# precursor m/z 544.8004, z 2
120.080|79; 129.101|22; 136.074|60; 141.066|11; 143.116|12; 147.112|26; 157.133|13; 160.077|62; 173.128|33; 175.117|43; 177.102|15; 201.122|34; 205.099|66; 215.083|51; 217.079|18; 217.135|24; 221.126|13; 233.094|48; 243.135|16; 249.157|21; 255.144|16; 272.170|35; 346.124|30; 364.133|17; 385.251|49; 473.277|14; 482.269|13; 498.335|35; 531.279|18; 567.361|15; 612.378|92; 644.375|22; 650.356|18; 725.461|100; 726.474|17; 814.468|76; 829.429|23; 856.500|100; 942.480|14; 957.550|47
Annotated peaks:
* 175.117 = y1
* 272.170 = y2
* 385.251 = y3
* 498.335 = y4
* 612.378 = y5
* 725.461 = y6
* 856.500 = y7
* 957.550 = y8
* 233.094 = b2
* 364.133 = b3
* 255.144 = y2-17
* 215.083 = b2-18
* 346.124 = b3-18
* 205.099 = a2
Best hit: MTMLNILPR
Chance of being right: 99%
Competing matches: none in contention
Mass error: -1.8 ppm; Share of listed intensity explained: 51%; Measured neutral mass: 1087.586 Da

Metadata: The digest was prepared with trypsin. How were the spectra acquired? On Orbitrap Exploris 480, using HCD.